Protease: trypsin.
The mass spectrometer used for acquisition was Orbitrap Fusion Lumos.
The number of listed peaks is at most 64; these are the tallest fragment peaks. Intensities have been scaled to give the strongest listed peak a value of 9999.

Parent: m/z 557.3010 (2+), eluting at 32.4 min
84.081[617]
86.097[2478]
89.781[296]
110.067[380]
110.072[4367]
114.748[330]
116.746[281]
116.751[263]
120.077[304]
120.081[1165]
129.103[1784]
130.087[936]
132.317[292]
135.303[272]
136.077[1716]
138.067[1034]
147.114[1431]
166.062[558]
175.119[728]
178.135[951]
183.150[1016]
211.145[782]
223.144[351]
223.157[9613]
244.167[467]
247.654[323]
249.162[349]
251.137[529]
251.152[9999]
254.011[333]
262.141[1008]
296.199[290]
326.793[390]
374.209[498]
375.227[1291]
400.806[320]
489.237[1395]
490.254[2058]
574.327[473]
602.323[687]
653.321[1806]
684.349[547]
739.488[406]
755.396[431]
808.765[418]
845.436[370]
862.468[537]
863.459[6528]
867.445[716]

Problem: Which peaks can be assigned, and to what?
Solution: 147.114 = y1 +K, 262.141 = y2 +D, 375.227 = y3 +L, 490.254 = y4 +N(+0.98), 653.321 = y5 +Y, 863.459 = y7 +PI, 251.152 = b2 +HL, 129.103 = y1-H2O, 130.087 = y1-NH3, 223.157 = a2, 183.150 = internal-LP-CO, 211.145 = internal-LP, 374.209 = internal-PIY, 489.237 = internal-PIYN(+0.98), 602.323 = internal-PIYN(+0.98)L, 84.081 = immonium K-NH3, 86.097 = immonium L/I, 110.072 = immonium H, 136.077 = immonium Y

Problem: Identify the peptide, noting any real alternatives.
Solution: HLPIYN(+0.98)LDK
Estimated confidence: 99%

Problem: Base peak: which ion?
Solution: At m/z 251.152 the ion is b2, which denotes the first 2 residues (HL), charge 1+.

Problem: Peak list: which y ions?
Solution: y1, y2, y3, y4, y5 and y7.

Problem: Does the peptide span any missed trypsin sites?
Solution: No, none.

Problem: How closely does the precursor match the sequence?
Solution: With a calculated m/z of 557.3006, the error comes to +0.8 ppm.